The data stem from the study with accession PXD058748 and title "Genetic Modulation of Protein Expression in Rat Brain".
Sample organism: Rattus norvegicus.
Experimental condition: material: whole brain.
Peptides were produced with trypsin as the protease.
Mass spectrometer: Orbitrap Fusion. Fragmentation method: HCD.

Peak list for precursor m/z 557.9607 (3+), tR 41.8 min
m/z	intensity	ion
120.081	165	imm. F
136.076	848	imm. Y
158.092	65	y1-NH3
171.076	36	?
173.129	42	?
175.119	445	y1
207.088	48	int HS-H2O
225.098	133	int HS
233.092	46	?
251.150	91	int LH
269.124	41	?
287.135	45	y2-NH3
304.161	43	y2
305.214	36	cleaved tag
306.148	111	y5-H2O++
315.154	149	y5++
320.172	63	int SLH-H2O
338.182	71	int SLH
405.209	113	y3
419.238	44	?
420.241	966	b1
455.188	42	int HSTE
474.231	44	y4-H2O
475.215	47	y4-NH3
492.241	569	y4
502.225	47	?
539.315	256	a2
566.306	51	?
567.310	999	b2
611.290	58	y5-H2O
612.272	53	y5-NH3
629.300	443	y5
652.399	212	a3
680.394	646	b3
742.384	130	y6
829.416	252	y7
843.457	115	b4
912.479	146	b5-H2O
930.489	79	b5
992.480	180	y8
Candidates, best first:
#1 (+304.21)-DFIYSLHSTER (confidence 99%)
Error: +0.8 ppm
Matched intensity: 96%
Bonds covered: 10 of 10
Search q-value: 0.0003
Species: Rattus norvegicus
Measured neutral mass: 1670.860 Da